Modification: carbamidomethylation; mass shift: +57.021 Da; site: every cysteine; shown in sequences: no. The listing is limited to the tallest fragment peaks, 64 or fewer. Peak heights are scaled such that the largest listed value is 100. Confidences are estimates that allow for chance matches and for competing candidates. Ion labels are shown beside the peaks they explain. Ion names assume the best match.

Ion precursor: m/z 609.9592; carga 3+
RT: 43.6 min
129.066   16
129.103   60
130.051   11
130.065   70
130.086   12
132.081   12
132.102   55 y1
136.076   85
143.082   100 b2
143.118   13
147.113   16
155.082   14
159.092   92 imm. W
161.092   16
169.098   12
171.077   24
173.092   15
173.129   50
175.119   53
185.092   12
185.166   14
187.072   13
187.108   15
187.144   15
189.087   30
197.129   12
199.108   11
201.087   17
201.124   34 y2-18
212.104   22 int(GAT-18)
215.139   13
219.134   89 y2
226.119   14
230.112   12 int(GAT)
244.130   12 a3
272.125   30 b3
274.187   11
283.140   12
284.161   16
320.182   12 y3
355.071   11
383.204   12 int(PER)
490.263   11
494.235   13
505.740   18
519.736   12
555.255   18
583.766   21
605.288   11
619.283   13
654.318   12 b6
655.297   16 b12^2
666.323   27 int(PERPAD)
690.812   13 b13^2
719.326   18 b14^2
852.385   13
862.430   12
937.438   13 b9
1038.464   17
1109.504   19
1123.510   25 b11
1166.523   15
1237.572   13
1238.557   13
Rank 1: AAEPERPADEGWAGATSL - 0.99
Modifications: none
Elemental formula: C78H118N22O29
Error: +6.7 ppm
Backbone bonds with an ion: 11 of 17
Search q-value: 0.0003
Organism: Homo sapiens
Peptide ends: one end was not made by the enzyme

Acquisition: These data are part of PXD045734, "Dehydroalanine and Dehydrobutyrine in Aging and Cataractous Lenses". Sample species: Homo sapiens. Sample conditions: material: lens fiber cells; extract: urea-insoluble fraction; lens region: inner nucleus. Proteins were proteolysed with trypsin. Fragmentation by HCD; spectra measured on Q Exactive.